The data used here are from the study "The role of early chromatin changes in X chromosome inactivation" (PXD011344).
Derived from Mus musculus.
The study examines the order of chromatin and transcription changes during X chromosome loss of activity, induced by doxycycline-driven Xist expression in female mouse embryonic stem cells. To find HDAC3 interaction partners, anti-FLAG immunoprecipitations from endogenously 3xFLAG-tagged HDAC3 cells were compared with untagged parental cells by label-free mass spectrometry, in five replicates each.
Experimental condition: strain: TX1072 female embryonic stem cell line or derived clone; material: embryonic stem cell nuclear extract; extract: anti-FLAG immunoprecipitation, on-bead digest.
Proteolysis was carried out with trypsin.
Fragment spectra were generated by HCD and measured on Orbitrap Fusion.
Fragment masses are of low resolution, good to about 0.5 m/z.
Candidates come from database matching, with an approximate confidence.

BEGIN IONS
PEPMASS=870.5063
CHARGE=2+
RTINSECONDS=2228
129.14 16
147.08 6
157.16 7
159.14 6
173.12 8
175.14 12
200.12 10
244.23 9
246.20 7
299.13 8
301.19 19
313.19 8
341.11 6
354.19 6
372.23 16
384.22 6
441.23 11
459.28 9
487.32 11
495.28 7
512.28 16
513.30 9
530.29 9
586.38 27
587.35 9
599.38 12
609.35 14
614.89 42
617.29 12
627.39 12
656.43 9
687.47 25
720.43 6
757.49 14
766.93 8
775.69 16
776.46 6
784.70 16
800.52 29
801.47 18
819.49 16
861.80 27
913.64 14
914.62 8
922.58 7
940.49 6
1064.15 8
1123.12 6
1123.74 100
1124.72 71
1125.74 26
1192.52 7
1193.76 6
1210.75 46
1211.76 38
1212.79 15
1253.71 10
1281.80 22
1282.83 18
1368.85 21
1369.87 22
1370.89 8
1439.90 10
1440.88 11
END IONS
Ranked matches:
- TAQASASPLILTPSVKR 99%
Share of listed intensity explained: 68%
Cleavages seen: 11 of 16
Protein match: Rho GTPase-activating protein 11A (Arhgap11a, Q80Y19)
Position in protein: 311-327
Order taken from the database: T1-A2, P8-L9, P13-K16
Annotated peaks:
- y1-H2O, 157.16
- b2, 173.12
- y1, 175.14
- b3, 301.19
- b4-H2O, 354.19
- b4, 372.23
- y3-H2O, 384.22
- b5-H2O, 441.23
- b5, 459.28
- b6-H2O, 512.28
- b6, 530.29
- y5, 586.38
- y5 isotope, 587.35
- b7-H2O, 599.38
- b7, 617.29
- y6, 687.47
- y14++, 720.43
- y15++, 784.70
- y7, 800.52
- y7 isotope, 801.47
- prec-H2O++, 861.80
- y8, 913.64
- y8 isotope, 914.62
- b10-H2O, 922.58
- b10, 940.49
- y10, 1123.74
- y10 isotope, 1124.72
- y11, 1210.75
- y11 isotope, 1211.76
- y12, 1281.80
- y12 isotope, 1282.83
- y13, 1368.85
- y13 isotope, 1369.87
- y14, 1439.90
- y14 isotope, 1440.88